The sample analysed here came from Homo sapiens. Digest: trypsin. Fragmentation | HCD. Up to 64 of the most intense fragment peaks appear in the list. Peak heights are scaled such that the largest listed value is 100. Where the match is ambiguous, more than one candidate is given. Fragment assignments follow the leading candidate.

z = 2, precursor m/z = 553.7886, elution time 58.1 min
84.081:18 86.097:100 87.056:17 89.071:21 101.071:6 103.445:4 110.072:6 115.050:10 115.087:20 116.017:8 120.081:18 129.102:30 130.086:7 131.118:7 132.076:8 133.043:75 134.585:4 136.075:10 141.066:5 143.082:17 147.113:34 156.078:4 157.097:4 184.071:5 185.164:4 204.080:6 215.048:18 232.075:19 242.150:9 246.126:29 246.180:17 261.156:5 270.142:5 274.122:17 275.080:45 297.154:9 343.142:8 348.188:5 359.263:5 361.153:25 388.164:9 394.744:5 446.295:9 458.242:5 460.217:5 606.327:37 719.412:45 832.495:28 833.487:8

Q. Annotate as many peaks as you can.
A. immonium K-NH3 84.081, immonium L/I 86.097, a1 87.056, b1 115.050, y1-H2O 129.102, y1-NH3 130.086, immonium C(cam) 133.043, y1 147.113, int(C(+57.02)L-CO) 246.126, y2 246.180, int(C(+57.02)L) 274.122, b2 275.080, int(LC(+57.02)S-H2O) 343.142, y3 359.263, int(LC(+57.02)S) 361.153, b3 388.164, y4 446.295, y5 606.327, y6 719.412, y7 832.495

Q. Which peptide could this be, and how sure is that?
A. (+43.01)-AC(+57.02)LLC(+57.02)SLVK
ID confidence: 0.99

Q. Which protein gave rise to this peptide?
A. Transcription elongation factor SPT4 (SUPT4H1, P63272), residues 15 to 23.

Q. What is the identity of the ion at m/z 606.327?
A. What appears at m/z 606.327 is y5, namely the last 5 residues (CSLVK), charge 1+.

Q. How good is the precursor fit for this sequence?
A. Calculated m/z: 553.7885; error: +0.2 ppm.